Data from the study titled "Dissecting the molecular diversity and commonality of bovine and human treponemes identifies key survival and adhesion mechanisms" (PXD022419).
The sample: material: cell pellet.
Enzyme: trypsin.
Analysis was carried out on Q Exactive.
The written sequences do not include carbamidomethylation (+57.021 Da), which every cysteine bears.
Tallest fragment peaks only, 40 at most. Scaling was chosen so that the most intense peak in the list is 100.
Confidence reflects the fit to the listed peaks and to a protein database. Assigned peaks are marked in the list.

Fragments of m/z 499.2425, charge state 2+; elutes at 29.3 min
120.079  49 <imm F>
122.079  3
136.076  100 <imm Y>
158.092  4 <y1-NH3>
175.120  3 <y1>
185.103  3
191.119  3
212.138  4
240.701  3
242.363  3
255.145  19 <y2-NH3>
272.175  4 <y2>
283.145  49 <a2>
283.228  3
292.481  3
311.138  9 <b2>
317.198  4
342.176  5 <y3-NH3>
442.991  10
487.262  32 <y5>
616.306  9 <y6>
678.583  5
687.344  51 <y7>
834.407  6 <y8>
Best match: YFAEGASPR
Assignment confidence: confident, 99%
Close rivals: none
Modifications: none
Calculated mass: 996.4665 Da
Intensity explained: 88%
Backbone bonds with an ion: 6 of 8
Neutral mass: 996.470 Da